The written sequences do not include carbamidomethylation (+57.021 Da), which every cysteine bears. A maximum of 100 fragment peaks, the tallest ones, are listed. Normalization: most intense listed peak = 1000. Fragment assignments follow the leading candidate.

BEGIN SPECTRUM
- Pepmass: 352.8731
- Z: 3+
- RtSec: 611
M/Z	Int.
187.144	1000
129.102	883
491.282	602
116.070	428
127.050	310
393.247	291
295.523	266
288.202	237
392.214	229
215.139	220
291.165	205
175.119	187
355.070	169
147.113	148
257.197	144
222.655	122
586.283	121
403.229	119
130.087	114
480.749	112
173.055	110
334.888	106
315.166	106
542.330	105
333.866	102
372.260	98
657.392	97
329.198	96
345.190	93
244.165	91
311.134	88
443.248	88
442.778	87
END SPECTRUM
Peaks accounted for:
- 116.07: y1 +P
- 244.17: y2 +K
- 372.26: y3 +K
- 657.39: y6 +DAV
- 329.20: y6++
- 393.25: y7++ +K
- 442.78: y8++ +V
- 295.52: y8+++
- 333.87: y9+++ +D
- 173.06: b2 +GD
- 586.28: b6
- 315.17: int(KDA)
Candidate peptides:
- GDVKDAVKKP (prob. 99%)
Chemical formula: C46H81N13O15; Theoretical neutral mass: 1055.5975 Da; Intensity explained: 26%; Bond coverage: 8 of 9; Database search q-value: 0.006; Order not shown by the fragments: D5-A6

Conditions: The sample was digested using trypsin. The measurements were made on Orbitrap Astral.